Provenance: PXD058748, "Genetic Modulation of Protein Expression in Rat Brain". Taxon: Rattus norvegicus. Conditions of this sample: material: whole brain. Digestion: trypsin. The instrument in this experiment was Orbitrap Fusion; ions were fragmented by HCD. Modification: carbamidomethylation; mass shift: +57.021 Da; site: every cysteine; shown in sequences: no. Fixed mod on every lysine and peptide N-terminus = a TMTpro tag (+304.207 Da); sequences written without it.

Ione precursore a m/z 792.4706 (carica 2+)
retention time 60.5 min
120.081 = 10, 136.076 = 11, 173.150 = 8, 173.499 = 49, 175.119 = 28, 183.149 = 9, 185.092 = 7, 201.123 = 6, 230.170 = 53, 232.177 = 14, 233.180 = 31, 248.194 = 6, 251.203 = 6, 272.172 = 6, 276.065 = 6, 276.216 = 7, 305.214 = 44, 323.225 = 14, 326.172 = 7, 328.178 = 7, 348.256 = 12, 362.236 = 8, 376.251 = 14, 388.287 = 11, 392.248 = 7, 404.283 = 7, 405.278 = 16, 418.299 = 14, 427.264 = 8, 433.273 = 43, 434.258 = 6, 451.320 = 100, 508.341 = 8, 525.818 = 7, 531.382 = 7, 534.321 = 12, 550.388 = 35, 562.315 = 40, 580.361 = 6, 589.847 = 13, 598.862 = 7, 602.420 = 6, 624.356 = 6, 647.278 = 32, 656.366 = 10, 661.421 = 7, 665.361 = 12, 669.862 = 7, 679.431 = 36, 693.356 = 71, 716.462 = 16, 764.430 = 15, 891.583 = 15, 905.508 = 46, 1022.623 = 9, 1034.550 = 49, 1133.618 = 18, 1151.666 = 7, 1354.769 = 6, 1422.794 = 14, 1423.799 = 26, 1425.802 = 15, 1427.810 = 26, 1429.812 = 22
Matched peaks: 451.320 -> y1, 550.388 -> y2, 679.431 -> y3, 891.583 -> y5, 1022.623 -> y6, 1151.666 -> y7, 433.273 -> b1, 562.315 -> b2, 693.356 -> b3, 905.508 -> b5, 1034.550 -> b6, 1133.618 -> b7, 661.421 -> y3-H2O, 405.278 -> a1, 534.321 -> a2, 665.361 -> a3, 305.214 -> whole tag
Best match: QEMVIEVK
P(correct): 0.99
Mods: only the fixed ones
Error: +1.1 ppm
Intensity explained: 48%
Cleavages seen: 6 of 7
Residues whose order the peaks leave open: V4-I5